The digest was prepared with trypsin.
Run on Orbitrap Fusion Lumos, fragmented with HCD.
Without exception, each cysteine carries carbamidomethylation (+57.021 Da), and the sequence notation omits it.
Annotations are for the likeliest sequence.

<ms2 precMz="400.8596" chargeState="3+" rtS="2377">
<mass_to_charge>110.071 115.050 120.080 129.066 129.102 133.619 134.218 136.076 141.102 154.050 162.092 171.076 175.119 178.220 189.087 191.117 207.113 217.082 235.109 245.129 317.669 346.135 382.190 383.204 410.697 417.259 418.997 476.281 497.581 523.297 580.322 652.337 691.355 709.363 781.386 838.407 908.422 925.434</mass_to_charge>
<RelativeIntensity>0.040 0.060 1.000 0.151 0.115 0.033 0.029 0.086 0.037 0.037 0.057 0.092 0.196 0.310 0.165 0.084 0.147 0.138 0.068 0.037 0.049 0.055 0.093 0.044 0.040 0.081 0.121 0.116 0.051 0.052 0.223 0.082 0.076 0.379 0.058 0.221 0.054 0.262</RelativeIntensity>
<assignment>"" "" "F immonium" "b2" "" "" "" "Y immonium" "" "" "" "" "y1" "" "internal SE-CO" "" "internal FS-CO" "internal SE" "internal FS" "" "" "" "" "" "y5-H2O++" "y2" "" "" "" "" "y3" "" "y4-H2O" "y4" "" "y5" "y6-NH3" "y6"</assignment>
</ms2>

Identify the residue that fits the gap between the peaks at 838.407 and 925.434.
Spacing 87.027 -> serine (S), residue mass 87.032.

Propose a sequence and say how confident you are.
#1 GAFSEEYK[+114.0429]R - firm

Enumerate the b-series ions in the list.
b2.

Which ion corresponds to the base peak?
At m/z 120.080 the ion is F immonium, which denotes the immonium ion of phenylalanine.

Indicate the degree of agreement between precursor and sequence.
Error in ppm: -0.1 (calculated m/z 400.8596).